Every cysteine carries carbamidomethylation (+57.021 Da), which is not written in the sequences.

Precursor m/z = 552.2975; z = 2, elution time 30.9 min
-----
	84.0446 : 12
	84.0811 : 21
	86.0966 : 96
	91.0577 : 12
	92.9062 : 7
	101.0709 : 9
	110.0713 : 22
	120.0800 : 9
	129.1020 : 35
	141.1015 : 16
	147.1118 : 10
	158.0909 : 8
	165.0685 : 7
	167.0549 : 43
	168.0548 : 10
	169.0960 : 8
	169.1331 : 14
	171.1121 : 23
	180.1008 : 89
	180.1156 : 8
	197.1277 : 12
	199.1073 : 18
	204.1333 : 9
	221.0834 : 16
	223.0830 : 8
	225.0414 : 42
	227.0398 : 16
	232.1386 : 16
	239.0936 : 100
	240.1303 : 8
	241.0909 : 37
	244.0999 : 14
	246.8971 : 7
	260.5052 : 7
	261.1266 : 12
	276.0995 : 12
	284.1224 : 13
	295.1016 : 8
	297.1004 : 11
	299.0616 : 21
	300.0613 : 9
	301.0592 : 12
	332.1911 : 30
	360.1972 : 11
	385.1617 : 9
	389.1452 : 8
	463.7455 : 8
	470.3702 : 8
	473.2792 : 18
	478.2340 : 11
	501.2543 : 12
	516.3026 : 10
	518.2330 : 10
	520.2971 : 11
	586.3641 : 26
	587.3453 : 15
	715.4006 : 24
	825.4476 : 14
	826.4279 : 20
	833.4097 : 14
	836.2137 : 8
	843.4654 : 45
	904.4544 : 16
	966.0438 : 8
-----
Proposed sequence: IM[+15.9949]QEILQGR
Confidence in the match: high
Lower-ranked matches: none in contention
Mods: oxidation on M2 | Chemical formula: C46H82N14O15S | Monoisotopic mass: 1102.5805 Da | Precursor mass error: -0.0 ppm | Protein: Anthranilate phosphoribosyltransferase (trpD, A0A0K2GCM4) | Protein positions: 275-283 | Measured neutral mass: 1102.580 Da
Fragment assignments:
| m/z | ion |
|---|---|
| 232.1386 | y2 |
| 360.1972 | y3 |
| 473.2792 | y4 |
| 586.3641 | y5 |
| 715.4006 | y6 |
| 843.4654 | y7 |
| 261.1266 | b2 |
| 518.2330 | b4 |
| 158.0909 | y1-17 |
| 825.4476 | y7-18 |
| 826.4279 | y7-17 |
| 197.1277 | b2-64 |
| 520.2971 | parent-64^2 |
| 84.0446 | immonium E-18 |
| 86.0966 | immonium L/I |
| 101.0709 | immonium Q |
Likely also present: TPADMAAIGQK (2+, m/z 551.78): y1 147.1118, b2 199.1073, y3 332.1911, y6 587.3453, y8 833.4097, y9 904.4544

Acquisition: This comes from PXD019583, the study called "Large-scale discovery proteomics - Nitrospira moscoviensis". The sample originates from Nitrospira moscoviensis. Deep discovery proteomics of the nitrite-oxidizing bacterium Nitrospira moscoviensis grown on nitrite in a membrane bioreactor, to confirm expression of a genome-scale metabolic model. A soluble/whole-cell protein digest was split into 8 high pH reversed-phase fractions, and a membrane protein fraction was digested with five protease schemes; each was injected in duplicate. Recorded for this sample: run type: fraction series; strain: M-1; genome: NZ_CP011801.1; material: cells; medium: NOB mineral salts medium with nitrite; setting: membrane bioreactor, steady state; extract: soluble protein fraction, high pH reversed-phase fractionated; fraction: high pH fraction 6. Digestion of the proteins employed trypsin. Source instrument: Q Exactive.